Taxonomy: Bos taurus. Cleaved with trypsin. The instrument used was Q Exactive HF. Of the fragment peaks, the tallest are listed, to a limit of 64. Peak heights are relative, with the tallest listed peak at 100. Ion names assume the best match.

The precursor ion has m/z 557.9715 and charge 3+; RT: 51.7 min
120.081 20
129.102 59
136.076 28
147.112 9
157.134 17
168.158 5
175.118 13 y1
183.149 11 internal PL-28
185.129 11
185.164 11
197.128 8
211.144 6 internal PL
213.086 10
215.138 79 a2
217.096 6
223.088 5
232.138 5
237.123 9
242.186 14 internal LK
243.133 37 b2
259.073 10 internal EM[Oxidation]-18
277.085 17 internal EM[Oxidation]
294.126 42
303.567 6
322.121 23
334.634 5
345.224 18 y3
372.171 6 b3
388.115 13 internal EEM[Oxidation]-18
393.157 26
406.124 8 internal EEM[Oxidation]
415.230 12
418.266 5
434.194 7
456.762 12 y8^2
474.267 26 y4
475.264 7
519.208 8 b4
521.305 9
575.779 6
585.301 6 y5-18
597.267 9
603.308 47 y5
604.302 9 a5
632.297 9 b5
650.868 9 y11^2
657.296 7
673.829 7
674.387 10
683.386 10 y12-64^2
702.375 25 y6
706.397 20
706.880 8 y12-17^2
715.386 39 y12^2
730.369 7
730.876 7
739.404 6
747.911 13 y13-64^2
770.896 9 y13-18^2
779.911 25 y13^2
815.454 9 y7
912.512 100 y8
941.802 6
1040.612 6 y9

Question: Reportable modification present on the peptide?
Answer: Yes. Modification entry: oxidation on M4.

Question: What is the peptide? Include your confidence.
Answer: LEEM[Oxidation]LKPLVEEGLR (secure, 99%)

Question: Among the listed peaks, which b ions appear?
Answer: b2, b3, b4 and b5.

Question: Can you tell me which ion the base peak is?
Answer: Identity of m/z 912.512: y8 - the last 8 residues (PLVEEGLR), charge 1+.

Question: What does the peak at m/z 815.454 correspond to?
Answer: The signal at m/z 815.454 corresponds to y7, namely the last 7 residues (LVEEGLR), charge 1+.

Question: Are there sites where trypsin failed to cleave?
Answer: None.